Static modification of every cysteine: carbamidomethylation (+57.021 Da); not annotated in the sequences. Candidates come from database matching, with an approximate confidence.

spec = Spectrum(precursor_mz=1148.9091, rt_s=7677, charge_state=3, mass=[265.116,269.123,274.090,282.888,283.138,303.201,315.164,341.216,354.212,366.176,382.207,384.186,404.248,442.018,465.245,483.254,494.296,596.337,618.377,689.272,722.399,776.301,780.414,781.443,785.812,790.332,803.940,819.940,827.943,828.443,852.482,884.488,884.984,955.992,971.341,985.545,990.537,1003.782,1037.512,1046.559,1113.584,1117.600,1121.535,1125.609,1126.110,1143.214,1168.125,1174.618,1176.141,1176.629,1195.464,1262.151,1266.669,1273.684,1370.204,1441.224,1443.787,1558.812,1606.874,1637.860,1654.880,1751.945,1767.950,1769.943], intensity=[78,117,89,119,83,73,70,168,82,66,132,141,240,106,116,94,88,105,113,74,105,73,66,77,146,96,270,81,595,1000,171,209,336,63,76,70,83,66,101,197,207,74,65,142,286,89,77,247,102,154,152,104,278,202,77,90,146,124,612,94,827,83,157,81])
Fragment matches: y3 +GVK (303.20), y4 +T (404.25), y6 +TI (618.38), y7 +Y (781.44), y8 +A (852.48), y10 +GH (1046.56), y11 +Q (1174.62), y12 +V (1273.68), y14 +GL (1443.79), y14 2+ (722.40), y16 +PN (1654.88), y16 2+ (827.94), y17 +L (1767.95), y17 2+ (884.49), y22 2+ (1125.61), y23 2+ +T (1176.14), y25 2+ +GD (1262.15), b12 (1195.46), y16-NH3 (1637.86), b7-H2O (689.27), b8-H2O (776.30), p-NH3 3+ (1143.21), PNG internal (269.12), PAN internal (283.14), NTV internal (315.16), LVQ internal (341.22), LPNG internal (382.21), TPAN internal (384.19), PANTV internal (483.25), PANTVL internal (596.34), y16 2+ M+1 (828.44), y17 2+ M+1 (884.98), y22 2+ M+1 (1126.11)
Peptide call: SLMGCGTSQGDTPANTVLPNGLVQGHAYTITGVK
Certainty: good
Modifications: only the fixed ones | Theoretical neutral mass: 3443.6813 Da | Share of listed intensity explained: 64% | Bonds covered: 14 of 33 | Protein match: Calpain-1 catalytic subunit-like (LOC115565931, A0A671WT99) | Position in protein: 236-269 | Protein's organism: Sparus aurata | Neutral mass: 3443.705 Da

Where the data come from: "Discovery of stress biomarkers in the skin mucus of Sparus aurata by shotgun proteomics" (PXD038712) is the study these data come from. The sample was taken from Sparus aurata. Conditions of this sample: material: skin mucus; treatment: hypoxia. Proteolytic enzyme: trypsin. The peptides were measured on Q Exactive.